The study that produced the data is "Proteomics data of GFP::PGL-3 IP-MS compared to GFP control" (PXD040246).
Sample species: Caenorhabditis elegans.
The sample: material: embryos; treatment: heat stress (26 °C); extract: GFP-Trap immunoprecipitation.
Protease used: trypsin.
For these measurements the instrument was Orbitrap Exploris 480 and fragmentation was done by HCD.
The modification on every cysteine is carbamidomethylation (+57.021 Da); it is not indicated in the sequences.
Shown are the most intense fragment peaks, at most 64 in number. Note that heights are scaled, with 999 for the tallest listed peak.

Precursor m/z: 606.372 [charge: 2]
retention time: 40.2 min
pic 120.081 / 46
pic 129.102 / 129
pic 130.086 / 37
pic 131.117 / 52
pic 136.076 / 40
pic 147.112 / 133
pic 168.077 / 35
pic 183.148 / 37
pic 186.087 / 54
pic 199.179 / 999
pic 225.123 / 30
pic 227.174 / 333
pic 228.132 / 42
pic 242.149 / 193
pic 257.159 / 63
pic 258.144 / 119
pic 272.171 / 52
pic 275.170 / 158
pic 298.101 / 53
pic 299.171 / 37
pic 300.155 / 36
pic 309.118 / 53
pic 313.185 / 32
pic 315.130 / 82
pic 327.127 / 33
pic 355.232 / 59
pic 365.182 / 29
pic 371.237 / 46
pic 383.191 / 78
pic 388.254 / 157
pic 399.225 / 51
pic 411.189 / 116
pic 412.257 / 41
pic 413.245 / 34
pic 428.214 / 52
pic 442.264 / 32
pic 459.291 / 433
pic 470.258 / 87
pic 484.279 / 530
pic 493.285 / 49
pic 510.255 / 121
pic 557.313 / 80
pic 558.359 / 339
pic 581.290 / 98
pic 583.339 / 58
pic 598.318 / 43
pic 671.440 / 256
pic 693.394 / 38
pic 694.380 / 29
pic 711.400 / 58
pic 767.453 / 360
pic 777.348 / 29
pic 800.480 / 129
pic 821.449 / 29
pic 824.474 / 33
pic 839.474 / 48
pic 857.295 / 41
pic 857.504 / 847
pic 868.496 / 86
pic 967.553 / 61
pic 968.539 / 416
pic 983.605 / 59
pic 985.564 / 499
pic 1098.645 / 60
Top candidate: LLQGEIVALQK
Certainty: secure, 99%
Elemental formula: C55H98N14O16 | Intensity explained: 76% | Backbone bonds with an ion: 10 of 10 | Measured neutral mass: 1210.729 Da | Order taken from the database: none
Peak assignments: y1 (147.112), y2 (275.170), y3 (388.254), y4 (459.291), y5 (558.359), y6 (671.440), y7 (800.480), y8 (857.504), y9 (985.564), y9++ (493.285), y10 (1098.645), b2 (227.174), b3 (355.232), b4 (412.257), y1-H2O (129.102), y1-NH3 (130.086), y2-H2O (257.159), y2-NH3 (258.144), y4-NH3 (442.264), y9-H2O (967.553), y9-NH3 (968.539), y9-H2O++ (484.279), a2 (199.179), internal-QG (186.087), internal-LQ (242.149), internal-LQG (299.171), internal-GEI (300.155), internal-ALQ (313.185), internal-QGE (315.130), internal-GEIV (399.225), internal-LQGE (428.214)